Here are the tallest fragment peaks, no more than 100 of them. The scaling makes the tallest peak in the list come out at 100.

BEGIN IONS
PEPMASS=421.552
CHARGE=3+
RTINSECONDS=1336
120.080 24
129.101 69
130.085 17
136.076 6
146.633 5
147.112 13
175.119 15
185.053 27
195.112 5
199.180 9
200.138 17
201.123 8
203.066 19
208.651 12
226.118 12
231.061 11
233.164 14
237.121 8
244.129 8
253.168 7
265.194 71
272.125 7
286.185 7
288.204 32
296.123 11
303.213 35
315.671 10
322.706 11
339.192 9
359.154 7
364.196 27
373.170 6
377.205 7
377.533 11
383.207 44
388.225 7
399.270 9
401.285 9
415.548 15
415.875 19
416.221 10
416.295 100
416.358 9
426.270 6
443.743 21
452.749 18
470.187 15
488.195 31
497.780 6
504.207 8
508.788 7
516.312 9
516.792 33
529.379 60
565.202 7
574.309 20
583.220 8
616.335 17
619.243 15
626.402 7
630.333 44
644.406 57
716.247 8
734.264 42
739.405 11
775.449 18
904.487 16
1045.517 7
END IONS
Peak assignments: {"y1": 147.112, "y2": 303.213, "y3": 416.295, "y3(2+)": 208.651, "y4": 529.379, "y4(2+)": 265.194, "y5": 644.406, "y5(2+)": 322.706, "y6": 775.449, "y6(2+)": 388.225, "y7": 904.487, "y7(2+)": 452.749, "y8(2+)": 516.792, "y9(2+)": 574.309, "y9(3+)": 383.207, "b2": 231.061, "b3": 359.154, "b4": 488.195, "b5": 619.243, "b6": 734.264, "y1-H2O": 129.101, "y1-NH3": 130.085, "y2-NH3": 286.185, "y3-NH3": 399.270, "y3-NH3(2+)": 200.138, "y5-H2O": 626.402, "y7-H2O(2+)": 443.743, "b4-H2O": 470.187, "b6-H2O": 716.247, "a2": 203.066, "p-H2O(3+)": 415.548, "p-NH3(3+)": 415.875, "DK internal": 244.129, "DKE internal": 373.170, "DKEM internal": 504.207}
Assignment: DDKEMDLIRK
Match confidence: confident, 99%
Elemental formula: C52H91N15O19S | Calculated mass: 1261.6336 Da | Protein: FACT complex subunit spt-16 (spt-16, Q9N5R9) | Protein positions: 174-183 | Protein's organism: Caenorhabditis elegans | Observed mass: 1261.634 Da | Order not fixed by the main ion series: none

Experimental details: The sample originates from Caenorhabditis elegans. Sample conditions: material: embryos; treatment: heat stress (26 °C); extract: GFP-Trap immunoprecipitation. Cleaved with trypsin. Fragmentation: HCD; instrument: Orbitrap Exploris 480.